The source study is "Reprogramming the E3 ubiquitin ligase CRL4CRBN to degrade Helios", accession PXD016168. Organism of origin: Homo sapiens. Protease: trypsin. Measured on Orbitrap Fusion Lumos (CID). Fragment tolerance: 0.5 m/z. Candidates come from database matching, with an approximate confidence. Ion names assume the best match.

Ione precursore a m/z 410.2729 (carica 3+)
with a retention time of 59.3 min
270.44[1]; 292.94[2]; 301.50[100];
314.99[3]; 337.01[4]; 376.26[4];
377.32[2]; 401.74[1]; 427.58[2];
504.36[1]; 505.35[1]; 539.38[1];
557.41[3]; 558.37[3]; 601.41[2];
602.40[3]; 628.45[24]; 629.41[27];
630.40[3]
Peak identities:
y3++: 301.50
b4++: 314.99
y4++: 337.01
y1: 376.26
b3: 557.41
y3: 601.41
b4: 628.45
Match: [+229.1629]-ITIAPQK[+229.1629]
Est. probability: 99%
Molecular formula: C51[13C]8H103N11[15N]2O14 | Calculated mass: 1227.7957 Da | Mass error: +1.0 ppm | Explained intensity: 75% | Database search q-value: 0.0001 | Species: Homo sapiens | Precursor neutral mass: 1227.797 Da